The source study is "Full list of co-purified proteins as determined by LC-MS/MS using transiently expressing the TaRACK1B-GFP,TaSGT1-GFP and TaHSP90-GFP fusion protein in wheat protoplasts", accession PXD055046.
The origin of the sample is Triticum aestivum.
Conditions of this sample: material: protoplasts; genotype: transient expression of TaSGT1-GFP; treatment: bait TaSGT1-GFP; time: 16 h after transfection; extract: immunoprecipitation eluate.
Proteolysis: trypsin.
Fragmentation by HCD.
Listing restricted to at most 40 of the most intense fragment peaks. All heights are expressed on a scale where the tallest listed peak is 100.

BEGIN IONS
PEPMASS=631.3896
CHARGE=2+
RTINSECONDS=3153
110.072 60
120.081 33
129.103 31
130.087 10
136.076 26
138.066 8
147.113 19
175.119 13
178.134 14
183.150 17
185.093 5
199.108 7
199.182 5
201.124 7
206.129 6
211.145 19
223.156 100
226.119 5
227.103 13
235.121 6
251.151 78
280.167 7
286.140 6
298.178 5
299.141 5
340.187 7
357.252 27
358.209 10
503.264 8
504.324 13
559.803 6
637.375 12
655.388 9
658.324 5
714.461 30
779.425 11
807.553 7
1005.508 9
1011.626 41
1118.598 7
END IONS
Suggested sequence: HLPSIPIFPLK, probability 0.99
Mods: none
Intensity explained: 72%
Bond coverage: 5 of 10
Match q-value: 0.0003
Residues whose order the peaks leave open: H1-L2, P3-I5, P6-I7, P9-L10
Identified fragments:
mz,ion
147.11,y1
357.25,y3
504.32,y4
714.46,y6
1011.63,y9
251.15,b2
129.10,y1-H2O
130.09,y1-NH3
223.16,a2
183.15,int(LP-CO)
185.09,int(PS)
201.12,int(SI)
211.15,int(LP)
280.17,int(LPS-H2O)
298.18,int(LPS)
655.39,int(PSIPIF)
110.07,H immonium
120.08,F immonium